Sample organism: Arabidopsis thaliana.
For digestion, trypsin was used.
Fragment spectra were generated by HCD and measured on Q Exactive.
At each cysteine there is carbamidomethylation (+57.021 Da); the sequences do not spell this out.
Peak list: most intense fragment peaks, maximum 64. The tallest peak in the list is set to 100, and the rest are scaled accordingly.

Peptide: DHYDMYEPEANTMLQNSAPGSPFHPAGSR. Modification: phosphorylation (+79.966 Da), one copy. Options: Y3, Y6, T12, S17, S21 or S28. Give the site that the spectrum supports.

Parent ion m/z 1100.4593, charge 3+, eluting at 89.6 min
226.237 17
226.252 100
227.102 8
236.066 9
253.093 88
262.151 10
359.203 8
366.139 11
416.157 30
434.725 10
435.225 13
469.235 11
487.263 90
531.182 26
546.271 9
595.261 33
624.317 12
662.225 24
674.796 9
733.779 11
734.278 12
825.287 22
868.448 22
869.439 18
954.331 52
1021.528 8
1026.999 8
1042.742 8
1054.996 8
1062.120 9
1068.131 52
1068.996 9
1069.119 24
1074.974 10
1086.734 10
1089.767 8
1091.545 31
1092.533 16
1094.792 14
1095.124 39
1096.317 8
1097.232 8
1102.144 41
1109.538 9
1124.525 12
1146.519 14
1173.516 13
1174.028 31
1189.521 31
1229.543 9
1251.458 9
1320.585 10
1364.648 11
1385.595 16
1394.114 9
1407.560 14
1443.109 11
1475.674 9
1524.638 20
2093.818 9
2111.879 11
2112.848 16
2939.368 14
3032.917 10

The modification must be on S21, not on S17, to fit y11^2 at 595.261 and y11 at 1189.521. The fragment evidence, y5 at 487.263, y6 at 624.317 and y8 at 868.448, agrees with S21 but not with S28. With the modification on S21 there is a fit to y11^2 at 595.261, b12^2 at 733.779 and y11 at 1189.521; with it on T12 there is not. The modification lies on S21, hence DHYDMYEPEANTMLQNSAPGS(+79.97)PFHPAGSR.

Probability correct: 99%
Assigned peaks: y2 = 262.151; y5 = 487.263; y6 = 624.317; y8 = 868.448; y8^2 = 434.725; y11 = 1189.521; y11^2 = 595.261; y22^2 = 1173.516; y28^3 = 1062.120; b2 = 253.093; b3 = 416.157; b4 = 531.182; b5 = 662.225; b6 = 825.287; b7 = 954.331; b10 = 1251.458; b12^2 = 733.779; y9-98^2 = 469.235; y11-98 = 1091.545; y11-98^2 = 546.271; y22-98^2 = 1124.525; b18-17 = 2093.818; precursor-17^3 = 1094.792; int EP = 227.102; b12^2 iso1 = 734.278; precursor-17^3 iso1 = 1095.124